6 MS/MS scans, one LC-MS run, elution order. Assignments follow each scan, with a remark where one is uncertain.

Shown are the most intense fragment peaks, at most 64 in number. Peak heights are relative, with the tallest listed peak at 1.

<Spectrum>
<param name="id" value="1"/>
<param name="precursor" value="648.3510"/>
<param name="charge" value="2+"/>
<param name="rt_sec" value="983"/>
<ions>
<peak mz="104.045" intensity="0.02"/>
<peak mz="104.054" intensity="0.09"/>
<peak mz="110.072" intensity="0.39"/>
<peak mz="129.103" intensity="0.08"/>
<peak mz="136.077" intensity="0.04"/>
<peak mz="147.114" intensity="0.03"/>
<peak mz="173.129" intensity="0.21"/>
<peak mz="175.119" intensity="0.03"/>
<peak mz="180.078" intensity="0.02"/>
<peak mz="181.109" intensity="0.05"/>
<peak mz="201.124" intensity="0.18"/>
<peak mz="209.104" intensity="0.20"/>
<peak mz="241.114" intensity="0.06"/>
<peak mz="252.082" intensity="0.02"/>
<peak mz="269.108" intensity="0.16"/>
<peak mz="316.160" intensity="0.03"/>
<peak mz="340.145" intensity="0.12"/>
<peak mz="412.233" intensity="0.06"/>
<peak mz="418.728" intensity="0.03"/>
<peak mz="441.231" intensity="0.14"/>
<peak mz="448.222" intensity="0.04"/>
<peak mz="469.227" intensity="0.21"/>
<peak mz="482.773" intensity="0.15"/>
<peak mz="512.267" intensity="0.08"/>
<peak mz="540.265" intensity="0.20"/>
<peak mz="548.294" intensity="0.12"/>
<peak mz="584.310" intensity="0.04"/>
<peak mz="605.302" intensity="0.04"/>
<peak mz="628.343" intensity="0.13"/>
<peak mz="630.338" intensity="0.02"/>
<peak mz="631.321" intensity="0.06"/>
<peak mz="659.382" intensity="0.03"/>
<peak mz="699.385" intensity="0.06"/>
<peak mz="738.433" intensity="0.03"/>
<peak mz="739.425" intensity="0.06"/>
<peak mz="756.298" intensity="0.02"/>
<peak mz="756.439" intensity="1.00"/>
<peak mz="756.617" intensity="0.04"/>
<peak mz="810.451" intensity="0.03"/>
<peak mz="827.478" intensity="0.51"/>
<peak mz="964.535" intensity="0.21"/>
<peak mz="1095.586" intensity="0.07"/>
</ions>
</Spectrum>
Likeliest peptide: SIMHAPSARPTK
Est. probability: 99%
Theoretical neutral mass: 1294.6816 Da; Mass error: +4.5 ppm; Explained intensity: 88%; Measured neutral mass: 1294.687 Da; Termini: one end was not made by the enzyme
Marked peaks:
147.114 y1
659.382 y6
756.439 y7
827.478 y8
964.535 y9
482.773 y9²⁺
1095.586 y10
548.294 y10²⁺
201.124 b2
469.227 b4
540.265 b5
129.103 y1-H2O
738.433 y7-H2O
739.425 y7-NH3
810.451 y8-NH3
173.129 a2
441.231 a4
512.267 a5
181.109 HA-CO internal
209.104 HA internal
241.114 MH-CO internal
269.108 MH internal
340.145 MHA internal
412.233 PSAR internal
104.054 imm(M)
110.072 imm(H)

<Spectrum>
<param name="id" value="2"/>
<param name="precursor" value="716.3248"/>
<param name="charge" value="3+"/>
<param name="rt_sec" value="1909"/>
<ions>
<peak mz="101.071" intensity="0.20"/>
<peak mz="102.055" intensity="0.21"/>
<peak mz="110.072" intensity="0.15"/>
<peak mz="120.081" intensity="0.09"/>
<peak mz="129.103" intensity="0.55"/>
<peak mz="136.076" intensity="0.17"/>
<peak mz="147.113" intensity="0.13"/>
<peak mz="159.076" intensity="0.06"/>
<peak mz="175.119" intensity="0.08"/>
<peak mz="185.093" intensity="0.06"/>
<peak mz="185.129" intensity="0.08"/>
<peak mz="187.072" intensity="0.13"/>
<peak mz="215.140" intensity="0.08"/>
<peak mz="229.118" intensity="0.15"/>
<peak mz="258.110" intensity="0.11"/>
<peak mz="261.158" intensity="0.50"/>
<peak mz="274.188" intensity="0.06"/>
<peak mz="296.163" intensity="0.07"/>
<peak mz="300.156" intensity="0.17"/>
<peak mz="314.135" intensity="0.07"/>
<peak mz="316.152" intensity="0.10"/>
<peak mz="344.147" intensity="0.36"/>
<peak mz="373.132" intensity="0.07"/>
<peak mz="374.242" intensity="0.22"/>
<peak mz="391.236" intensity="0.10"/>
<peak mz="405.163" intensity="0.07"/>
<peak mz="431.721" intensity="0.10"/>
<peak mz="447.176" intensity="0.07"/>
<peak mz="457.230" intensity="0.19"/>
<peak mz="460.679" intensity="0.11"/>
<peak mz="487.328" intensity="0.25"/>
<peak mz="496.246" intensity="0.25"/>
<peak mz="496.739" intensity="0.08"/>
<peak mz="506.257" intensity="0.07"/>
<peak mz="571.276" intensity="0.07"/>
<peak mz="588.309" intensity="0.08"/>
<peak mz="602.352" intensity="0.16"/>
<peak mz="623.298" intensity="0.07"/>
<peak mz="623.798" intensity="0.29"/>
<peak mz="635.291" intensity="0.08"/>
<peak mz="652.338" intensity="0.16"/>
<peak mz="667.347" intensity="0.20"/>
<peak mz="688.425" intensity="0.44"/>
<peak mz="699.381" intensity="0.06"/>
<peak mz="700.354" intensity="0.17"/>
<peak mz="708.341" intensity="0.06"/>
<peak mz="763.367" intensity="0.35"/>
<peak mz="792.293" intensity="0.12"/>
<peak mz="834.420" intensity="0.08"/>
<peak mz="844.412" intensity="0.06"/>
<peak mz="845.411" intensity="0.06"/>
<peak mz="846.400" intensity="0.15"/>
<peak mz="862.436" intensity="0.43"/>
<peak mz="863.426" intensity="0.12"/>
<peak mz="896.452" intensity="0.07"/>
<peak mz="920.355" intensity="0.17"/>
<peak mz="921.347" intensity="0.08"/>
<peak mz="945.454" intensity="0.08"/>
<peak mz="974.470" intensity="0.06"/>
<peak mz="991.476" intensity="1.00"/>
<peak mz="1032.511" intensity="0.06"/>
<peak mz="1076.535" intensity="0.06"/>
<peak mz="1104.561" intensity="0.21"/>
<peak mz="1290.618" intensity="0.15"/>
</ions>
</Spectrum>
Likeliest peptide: HGHN[+0.9840]ETDQPSFTQPLM[+15.9949]YK
Est. probability: 75%
Measured neutral mass: 2145.953 Da
Marked peaks:
147.113 y1
667.347 y5
896.452 y7
447.176 b4
792.293 b7
920.355 b8
460.679 b8²⁺
129.103 y1-H2O
314.135 b3-H2O
101.071 imm(Q)
102.055 imm(E)
110.072 imm(H)
120.081 imm(F)
136.076 imm(Y)

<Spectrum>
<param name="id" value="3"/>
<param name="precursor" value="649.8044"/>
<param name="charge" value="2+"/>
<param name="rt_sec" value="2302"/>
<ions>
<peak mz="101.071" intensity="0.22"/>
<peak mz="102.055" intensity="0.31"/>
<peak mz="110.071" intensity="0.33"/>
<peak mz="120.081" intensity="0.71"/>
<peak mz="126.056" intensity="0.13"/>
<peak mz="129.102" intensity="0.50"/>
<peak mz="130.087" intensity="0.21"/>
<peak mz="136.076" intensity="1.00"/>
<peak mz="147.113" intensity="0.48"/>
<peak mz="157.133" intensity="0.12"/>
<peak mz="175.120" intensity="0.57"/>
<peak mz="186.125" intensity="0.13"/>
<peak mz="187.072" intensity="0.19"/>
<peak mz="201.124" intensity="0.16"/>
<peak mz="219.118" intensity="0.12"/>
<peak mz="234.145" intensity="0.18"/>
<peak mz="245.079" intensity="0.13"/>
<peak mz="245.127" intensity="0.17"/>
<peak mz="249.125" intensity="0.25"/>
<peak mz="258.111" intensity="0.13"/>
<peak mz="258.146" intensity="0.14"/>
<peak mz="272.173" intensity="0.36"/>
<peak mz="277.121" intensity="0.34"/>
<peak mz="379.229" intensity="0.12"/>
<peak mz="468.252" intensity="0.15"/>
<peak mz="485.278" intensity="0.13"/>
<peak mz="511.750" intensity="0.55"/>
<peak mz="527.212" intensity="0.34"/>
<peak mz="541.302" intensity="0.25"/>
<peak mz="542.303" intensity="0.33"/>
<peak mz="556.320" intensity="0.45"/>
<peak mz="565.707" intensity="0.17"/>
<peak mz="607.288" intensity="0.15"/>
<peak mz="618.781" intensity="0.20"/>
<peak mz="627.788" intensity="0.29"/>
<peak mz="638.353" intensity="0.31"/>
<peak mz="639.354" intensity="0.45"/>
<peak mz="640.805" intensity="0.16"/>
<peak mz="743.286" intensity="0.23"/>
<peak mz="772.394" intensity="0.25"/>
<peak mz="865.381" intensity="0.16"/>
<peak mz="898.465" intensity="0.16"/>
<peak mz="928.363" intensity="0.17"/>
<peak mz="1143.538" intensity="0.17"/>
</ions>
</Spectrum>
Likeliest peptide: FEIDTDANVPR and a sodium ion in place of a proton (+21.982 Da), position not fixed by the fragments
Est. probability: 90%
Measured neutral mass: 1297.594 Da
Marked peaks:
175.120 y1
272.173 y2
485.278 y4
556.320 y5
772.394 y7
511.750 y9²⁺
277.121 b2
527.212 b4
743.286 b6
928.363 b8
468.252 y4-NH3
249.125 a2
640.805 precursor-H2O²⁺
102.055 imm(E)
120.081 imm(F)

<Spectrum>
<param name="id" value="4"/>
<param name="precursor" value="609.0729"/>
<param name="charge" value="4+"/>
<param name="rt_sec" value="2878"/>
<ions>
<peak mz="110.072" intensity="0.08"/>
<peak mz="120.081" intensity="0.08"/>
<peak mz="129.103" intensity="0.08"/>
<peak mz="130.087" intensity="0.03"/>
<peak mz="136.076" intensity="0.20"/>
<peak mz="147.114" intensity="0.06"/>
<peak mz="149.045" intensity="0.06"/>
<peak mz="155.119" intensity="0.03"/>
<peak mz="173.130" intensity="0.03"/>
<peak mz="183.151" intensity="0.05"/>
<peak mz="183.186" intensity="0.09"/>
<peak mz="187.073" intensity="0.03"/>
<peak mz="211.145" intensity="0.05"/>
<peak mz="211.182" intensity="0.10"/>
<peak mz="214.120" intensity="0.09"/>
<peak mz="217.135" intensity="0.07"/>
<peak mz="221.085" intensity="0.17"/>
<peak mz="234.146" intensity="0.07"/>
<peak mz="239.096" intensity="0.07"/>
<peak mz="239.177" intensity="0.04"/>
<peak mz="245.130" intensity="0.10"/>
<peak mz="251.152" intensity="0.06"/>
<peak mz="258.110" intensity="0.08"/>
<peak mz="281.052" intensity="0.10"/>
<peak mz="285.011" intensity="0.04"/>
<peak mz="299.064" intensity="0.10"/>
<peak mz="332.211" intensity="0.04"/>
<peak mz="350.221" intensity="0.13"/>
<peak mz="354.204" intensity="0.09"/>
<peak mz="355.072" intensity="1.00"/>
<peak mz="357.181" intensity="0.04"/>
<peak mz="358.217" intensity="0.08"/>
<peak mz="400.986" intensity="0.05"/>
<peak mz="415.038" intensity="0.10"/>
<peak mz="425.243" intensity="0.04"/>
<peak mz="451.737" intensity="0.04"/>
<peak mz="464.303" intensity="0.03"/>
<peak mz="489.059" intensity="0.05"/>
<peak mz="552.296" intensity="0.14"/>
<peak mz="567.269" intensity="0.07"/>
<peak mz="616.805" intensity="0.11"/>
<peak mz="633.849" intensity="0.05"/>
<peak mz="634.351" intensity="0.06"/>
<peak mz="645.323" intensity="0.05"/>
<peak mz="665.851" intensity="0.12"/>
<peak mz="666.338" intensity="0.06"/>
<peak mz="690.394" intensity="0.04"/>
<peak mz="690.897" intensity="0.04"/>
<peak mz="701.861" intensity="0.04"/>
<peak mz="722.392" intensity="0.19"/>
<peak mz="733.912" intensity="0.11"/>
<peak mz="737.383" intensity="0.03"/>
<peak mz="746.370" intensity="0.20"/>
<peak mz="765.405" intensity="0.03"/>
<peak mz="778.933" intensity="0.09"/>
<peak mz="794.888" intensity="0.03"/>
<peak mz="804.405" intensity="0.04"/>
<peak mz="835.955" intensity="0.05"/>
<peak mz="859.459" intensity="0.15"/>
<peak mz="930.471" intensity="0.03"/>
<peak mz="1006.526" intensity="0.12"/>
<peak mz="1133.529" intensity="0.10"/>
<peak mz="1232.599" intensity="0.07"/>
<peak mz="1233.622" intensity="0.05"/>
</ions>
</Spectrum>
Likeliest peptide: HLVPQGN[+0.9840]GYSLYIRPTMIGTSK
Est. probability: 40%
Measured neutral mass: 2432.262 Da
Marked peaks:
147.114 y1
234.146 y2
633.849 y11²⁺
690.394 y12²⁺
733.912 y13²⁺
251.152 b2
350.221 b3
804.405 b8
129.103 y1-H2O
130.087 y1-NH3
332.211 b3-H2O
110.072 imm(H)
136.076 imm(Y)
634.351 y11²⁺ isotope
690.897 y12²⁺ isotope

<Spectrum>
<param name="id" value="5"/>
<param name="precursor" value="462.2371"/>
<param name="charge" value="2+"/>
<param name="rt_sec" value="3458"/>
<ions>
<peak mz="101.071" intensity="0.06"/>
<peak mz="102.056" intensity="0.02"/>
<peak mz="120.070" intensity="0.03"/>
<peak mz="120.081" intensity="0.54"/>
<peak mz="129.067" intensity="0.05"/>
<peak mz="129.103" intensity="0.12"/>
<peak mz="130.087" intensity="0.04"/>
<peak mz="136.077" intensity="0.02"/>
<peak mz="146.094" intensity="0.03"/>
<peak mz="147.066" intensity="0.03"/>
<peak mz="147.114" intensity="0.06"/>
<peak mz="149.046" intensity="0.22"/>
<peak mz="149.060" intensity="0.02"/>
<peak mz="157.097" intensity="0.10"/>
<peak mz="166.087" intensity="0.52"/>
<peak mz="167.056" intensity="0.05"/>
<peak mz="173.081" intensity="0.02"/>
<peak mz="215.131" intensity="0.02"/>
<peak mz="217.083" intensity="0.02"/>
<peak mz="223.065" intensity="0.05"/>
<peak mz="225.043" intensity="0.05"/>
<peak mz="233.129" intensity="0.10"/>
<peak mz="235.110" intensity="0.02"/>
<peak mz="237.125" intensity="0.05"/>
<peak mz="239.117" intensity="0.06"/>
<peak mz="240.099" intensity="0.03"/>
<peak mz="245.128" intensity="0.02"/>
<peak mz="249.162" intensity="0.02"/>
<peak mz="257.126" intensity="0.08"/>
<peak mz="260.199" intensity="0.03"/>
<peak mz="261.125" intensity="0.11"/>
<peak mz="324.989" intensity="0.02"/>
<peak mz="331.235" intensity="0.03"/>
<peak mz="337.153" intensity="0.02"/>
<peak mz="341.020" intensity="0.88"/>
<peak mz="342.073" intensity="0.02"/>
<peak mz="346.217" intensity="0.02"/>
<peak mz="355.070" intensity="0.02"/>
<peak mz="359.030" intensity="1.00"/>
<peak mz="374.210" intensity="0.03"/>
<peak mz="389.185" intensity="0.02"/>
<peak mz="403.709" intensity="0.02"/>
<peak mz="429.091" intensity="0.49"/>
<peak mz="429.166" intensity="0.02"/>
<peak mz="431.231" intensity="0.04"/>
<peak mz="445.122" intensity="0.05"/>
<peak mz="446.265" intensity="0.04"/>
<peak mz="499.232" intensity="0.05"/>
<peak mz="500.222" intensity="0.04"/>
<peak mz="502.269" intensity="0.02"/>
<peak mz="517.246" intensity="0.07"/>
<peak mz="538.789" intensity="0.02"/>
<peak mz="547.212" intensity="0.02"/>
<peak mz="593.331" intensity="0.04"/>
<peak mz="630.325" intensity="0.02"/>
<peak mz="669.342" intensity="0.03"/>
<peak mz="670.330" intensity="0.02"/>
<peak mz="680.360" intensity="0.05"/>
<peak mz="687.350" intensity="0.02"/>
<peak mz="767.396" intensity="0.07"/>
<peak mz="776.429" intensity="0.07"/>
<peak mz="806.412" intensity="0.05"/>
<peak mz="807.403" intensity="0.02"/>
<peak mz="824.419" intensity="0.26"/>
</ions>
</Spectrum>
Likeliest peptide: QQPYIGAF
Est. probability: 98%
Theoretical neutral mass: 922.4549 Da; Mass error: +5.2 ppm; Explained intensity: 28%; Measured neutral mass: 922.460 Da; Termini: one end was not made by the enzyme
Marked peaks:
166.087 y1
237.125 y2
257.126 b2
517.246 b4
630.325 b5
687.350 b6
239.117 b2-H2O
240.099 b2-NH3
337.153 b3-NH3
499.232 b4-H2O
500.222 b4-NH3
669.342 b6-H2O
670.330 b6-NH3
101.071 a1
374.210 PYI internal
389.185 QPY internal
431.231 PYIG internal
502.269 QPYI internal
120.081 imm(F)
136.077 imm(Y)

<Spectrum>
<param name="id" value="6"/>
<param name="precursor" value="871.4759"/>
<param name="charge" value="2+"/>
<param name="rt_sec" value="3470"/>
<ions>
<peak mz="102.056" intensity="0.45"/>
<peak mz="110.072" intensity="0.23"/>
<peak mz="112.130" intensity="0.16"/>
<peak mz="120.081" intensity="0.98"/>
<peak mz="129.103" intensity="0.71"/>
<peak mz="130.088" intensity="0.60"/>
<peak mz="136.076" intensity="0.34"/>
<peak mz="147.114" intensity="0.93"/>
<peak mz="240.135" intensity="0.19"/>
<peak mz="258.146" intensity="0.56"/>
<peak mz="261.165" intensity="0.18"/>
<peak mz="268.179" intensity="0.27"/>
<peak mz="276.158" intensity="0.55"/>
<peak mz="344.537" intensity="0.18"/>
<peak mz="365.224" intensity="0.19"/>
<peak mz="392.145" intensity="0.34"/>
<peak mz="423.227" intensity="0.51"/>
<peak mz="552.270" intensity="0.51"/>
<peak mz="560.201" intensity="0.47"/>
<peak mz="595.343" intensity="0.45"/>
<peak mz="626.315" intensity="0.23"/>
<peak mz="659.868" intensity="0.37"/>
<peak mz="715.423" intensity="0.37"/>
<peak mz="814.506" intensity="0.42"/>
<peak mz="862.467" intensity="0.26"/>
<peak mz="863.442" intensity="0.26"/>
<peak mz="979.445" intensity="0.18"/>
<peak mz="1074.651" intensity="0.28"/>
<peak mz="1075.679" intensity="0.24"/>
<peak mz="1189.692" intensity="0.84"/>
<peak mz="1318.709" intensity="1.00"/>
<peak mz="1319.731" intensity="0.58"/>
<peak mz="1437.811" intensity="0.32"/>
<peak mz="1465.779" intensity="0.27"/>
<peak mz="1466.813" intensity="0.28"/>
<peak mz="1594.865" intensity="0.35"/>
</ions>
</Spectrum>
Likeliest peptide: RKPYAVVLFDEFEK selected as M+1
Est. probability: 99%
Theoretical neutral mass: 1739.9247 Da; Explained intensity: 75%; Measured neutral mass: 1740.937 Da (M+1 peak)
Marked peaks:
147.114 y1
276.158 y2
423.227 y3
552.270 y4
715.423 b6
814.506 b7
1074.651 b9
1189.692 b10
595.343 b10²⁺
1318.709 b11
659.868 b11²⁺
1465.779 b12
1594.865 b13
129.103 y1-H2O
130.088 y1-NH3
258.146 y2-H2O
268.179 b2-NH3
862.467 precursor-NH3²⁺
392.145 FDE internal
102.056 imm(E)
120.081 imm(F)
136.076 imm(Y)

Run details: The sample was sourced from Saccharomyces cerevisiae. Sample details: material: mitochondria; genotype: fmp40 deletion; method: Orbitrap Exploris 480, DDA positive mode. The proteins had been digested by trypsin. The technique used to fragment the peptides was HCD.